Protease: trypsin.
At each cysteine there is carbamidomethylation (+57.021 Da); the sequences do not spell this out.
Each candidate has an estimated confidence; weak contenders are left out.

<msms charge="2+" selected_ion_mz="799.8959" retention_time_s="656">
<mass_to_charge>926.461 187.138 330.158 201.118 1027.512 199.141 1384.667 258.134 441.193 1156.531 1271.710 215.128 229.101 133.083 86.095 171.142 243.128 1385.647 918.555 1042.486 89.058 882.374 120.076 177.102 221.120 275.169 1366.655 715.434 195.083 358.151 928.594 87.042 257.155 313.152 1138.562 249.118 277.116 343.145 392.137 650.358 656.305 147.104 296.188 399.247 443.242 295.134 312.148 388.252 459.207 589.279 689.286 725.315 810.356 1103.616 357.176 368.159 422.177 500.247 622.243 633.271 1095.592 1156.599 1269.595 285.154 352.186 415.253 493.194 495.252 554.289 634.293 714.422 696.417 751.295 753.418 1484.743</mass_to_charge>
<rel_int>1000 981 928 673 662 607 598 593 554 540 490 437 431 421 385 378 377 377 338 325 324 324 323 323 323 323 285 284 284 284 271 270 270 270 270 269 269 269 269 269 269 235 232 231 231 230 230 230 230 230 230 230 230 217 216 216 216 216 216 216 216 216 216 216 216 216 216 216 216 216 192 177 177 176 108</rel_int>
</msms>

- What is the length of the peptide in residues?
  The peptide has 13 residues.

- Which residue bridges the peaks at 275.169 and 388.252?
  The distance between the peaks is 113.083, which fits the residue mass of leucine or isoleucine (L/I), 113.084.

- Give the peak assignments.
  imm. L/I 86.095
y2 275.169
y3 388.252
a4 415.253
b4 443.242
int. DLET 459.207
int. TFED 493.194
b5-H2O 554.289
y5 650.358
y7 926.461
y8 1027.512
y9-H2O 1138.562
y9 1156.531
y11-H2O 1366.655
y11 1384.667

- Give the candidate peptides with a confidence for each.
  TLDLETFEDFIQK (very high)

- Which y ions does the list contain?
  y2, y3, y5, y7, y8, y9 and y11.

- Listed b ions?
  b4.

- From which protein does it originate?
  tRNA (guanine-N(7)-)-methyltransferase (trmB, A0AAE7P7W1, Helicobacter pylori), residues 104 to 116.

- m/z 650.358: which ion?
  The ion at m/z 650.358 is y5, corresponding to the last 5 residues (DFIQK), charge 1+.